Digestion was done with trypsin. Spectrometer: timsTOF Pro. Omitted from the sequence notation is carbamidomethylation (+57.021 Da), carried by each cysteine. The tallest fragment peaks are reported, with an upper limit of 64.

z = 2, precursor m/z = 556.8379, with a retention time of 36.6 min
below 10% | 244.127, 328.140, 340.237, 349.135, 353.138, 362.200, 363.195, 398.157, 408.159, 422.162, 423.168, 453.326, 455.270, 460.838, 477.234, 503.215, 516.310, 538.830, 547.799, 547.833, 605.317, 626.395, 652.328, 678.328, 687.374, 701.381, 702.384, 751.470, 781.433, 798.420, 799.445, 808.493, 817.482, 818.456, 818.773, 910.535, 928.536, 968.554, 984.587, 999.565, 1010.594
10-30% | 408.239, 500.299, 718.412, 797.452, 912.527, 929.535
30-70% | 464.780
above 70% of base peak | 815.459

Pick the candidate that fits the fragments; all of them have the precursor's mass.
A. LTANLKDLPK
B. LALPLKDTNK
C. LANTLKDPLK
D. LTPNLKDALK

LALPLKDTNK, option B. How many b and y ions match? 2 for A, 11 for B, 4 for C and 2 for D.

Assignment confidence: 0.99
Assignments: y2-NH3 at 244.127 | y3 at 362.200 | y7^2 at 408.239 | y8^2 at 464.780 | y4 at 477.234 | y9^2 at 500.299 | precursor-H2O^2 at 547.833 | y5 at 605.317 | y6-NH3 at 701.381 | y6 at 718.412 | b7 at 751.470 | y7-H2O at 797.452 | y7-NH3 at 798.420 | y7 at 815.459 | y8-H2O at 910.535 | y8 at 928.536 | y9 at 999.565